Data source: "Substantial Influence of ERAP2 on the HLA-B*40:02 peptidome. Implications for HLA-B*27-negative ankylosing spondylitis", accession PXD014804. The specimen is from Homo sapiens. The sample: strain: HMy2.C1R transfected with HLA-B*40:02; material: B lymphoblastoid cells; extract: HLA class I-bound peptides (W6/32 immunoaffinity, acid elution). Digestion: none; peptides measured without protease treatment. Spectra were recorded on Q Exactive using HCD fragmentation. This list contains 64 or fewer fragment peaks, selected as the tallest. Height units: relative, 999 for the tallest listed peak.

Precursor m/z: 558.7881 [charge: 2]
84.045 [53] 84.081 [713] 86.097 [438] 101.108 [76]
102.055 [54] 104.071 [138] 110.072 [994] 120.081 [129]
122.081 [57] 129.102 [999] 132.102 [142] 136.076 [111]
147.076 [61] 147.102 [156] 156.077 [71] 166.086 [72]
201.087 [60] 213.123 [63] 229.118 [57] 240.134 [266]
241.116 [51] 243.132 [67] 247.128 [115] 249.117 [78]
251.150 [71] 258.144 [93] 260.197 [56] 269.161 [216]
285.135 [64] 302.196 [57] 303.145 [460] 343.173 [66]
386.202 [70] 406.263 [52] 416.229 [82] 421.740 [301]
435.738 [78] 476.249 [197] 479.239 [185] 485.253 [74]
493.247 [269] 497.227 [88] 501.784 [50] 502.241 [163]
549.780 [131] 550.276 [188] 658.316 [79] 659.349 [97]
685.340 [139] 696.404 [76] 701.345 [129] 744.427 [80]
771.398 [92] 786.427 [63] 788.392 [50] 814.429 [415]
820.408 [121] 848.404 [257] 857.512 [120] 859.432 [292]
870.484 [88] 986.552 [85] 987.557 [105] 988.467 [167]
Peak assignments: 166.086: y(1) | 303.145: y(2) | 416.229: y(3) | 659.349: y(6) | 788.392: y(7) | 859.432: y(8) | 988.467: y(9) | 258.144: b(2) | 701.345: b(7) | 814.429: b(8) | 476.249: b(9) 2+ | 285.135: y(2)-H2O | 240.134: b(2)-H2O | 241.116: b(2)-NH3 | 101.108: a(1) | 549.780: p-H2O 2+ | 550.276: p-NH3 2+ | 201.087: int. EA | 251.150: int. IH | 84.045: imm(E-H2O) | 84.081: imm(K-NH3) | 86.097: imm(L/I) | 102.055: imm(E) | 110.072: imm(H) | 120.081: imm(F)
Candidates:
* KEAESGVIHF - almost certain, 99%
Mods: none
Chemical formula: C50H77N13O16
Precursor mass error: +0.5 ppm
Explained intensity: 51%
Backbone bonds with an ion: 7 of 9
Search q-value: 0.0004
Protein match: Zinc finger BED domain-containing protein 4 (ZBED4, O75132)
Protein positions: 721-730
Taxon: Homo sapiens
Precursor neutral mass: 1115.562 Da
Order not shown by the fragments: S5-V7